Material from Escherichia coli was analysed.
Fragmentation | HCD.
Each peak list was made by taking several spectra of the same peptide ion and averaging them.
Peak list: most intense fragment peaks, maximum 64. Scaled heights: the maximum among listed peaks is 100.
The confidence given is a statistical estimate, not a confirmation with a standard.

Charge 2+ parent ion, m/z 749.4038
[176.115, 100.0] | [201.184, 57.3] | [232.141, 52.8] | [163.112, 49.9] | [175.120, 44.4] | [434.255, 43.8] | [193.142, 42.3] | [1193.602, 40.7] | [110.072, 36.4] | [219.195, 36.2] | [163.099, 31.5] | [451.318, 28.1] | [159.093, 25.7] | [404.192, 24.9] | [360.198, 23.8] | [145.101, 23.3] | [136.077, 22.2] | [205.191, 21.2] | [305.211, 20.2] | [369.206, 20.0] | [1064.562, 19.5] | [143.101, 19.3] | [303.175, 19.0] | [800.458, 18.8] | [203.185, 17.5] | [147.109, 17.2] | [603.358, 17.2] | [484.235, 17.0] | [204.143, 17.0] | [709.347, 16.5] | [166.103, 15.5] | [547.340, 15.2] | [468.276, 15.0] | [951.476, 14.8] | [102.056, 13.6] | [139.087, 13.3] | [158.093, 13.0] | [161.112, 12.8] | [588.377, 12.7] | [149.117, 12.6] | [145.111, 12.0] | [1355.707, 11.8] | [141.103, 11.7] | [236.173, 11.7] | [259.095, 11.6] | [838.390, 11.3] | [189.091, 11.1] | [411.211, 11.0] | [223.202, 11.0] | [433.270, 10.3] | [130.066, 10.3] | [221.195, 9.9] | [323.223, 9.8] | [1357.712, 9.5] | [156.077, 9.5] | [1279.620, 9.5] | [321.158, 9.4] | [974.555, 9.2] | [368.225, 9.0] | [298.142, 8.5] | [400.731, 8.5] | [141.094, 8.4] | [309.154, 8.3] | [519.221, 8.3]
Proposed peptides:
1) [iTRAQ8plex]-ELLEANWYR [0.99]
Mods: an iTRAQ 8-plex tag on the N-terminus; Molecular formula: C62[13C]7H104N17[15N]O19; Share of listed intensity explained: 21%; Backbone bonds with an ion: 6 of 8; Protein: NAD-capped RNA hydrolase NudC (nudC, P32664); Protein positions: 219-227; Residues whose order the peaks leave open: A5-N6, W7-Y8
Assigned peaks: 175.120 (y1), 434.255 (b1), 159.093 (imm. W), 136.077 (imm. Y), 305.211 (tag ion), 1064.562 (y8), 709.347 (y5), 547.340 (b2), 951.476 (y7), 102.056 (imm. E), 158.093 (y1-NH3), 838.390 (y6), 321.158 (y2-NH3), 974.555 (b6)